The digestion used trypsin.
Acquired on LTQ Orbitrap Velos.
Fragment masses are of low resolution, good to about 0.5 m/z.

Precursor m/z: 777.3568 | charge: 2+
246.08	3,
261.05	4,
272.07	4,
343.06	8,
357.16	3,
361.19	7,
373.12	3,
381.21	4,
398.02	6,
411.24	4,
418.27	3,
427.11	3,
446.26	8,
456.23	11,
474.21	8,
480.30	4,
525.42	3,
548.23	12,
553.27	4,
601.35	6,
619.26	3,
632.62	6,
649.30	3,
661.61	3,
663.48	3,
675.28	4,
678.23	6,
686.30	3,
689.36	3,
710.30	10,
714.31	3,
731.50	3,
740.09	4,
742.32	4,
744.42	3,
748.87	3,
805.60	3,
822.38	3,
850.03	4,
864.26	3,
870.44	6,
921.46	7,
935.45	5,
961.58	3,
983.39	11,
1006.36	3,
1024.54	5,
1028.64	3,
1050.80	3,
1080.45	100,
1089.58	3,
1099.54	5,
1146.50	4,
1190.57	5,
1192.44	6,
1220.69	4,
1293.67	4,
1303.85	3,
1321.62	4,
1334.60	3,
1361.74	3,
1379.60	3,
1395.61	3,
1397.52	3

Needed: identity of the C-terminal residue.
Arginine (R)

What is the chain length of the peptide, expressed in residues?
The peptide is 14 residues long.

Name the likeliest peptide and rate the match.
* TMGALPLC(cam)DDAAYR 90%

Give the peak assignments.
{"272.07": "b3-H2O", "343.06": "b4-H2O", "361.19": "b4", "446.26": "a5", "456.23": "b5-H2O", "474.21": "b5", "480.30": "y4", "553.27": "b6-H2O", "710.30": "y6", "870.44": "y7", "983.39": "y8", "1080.45": "y9", "1321.62": "y12", "1379.60": "b13"}

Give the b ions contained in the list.
b4, b5 and b13.

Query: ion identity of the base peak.
What appears at m/z 1080.45 is y9, namely the last 9 residues (PLCDDAAYR), charge 1+.